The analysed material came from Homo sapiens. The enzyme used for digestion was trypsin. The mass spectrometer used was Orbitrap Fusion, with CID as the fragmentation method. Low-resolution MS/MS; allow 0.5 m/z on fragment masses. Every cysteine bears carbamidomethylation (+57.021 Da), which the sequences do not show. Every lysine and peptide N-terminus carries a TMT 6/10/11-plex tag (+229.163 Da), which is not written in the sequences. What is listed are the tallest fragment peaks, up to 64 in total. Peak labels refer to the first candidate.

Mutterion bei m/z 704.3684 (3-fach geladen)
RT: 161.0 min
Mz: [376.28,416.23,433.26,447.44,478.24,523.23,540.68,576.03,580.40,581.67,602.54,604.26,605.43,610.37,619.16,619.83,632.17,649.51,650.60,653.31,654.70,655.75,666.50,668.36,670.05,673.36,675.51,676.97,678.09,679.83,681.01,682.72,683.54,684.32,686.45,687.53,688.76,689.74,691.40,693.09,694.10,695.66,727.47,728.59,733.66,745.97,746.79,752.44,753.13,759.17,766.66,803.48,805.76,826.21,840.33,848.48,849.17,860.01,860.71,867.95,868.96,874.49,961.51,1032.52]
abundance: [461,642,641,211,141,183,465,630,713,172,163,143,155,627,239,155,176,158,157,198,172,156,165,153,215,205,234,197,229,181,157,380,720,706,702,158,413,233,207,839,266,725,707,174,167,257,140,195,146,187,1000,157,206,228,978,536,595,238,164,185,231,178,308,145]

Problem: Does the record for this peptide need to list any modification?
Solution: No modifications to list.

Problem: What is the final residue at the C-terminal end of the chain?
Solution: Lysine, i.e. K.

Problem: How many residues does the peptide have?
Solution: Its length is 14 residues.

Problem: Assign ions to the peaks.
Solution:
376.28,y1 +K
433.26,y2 +G
580.40,y3 +F
727.47,y4 +F
874.49,y5 +F
961.51,y6 +S
1032.52,y7 +A
848.48,y12^2+
416.23,b2 +AD
447.44,b6^2+
540.68,b7^2+ +W
576.03,b8^2+ +A
693.09,b10^2+ +SF
766.66,b11^2+ +F
840.33,b12^2+ +F
728.59,y4 iso1

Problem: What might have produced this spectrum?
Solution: ADPGHWWASFFFGK - high

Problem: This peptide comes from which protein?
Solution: Pancreatic progenitor cell differentiation and proliferation factor (PPDPF, Q9H3Y8), residues 49 to 62.

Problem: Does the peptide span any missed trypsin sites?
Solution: Count: 0.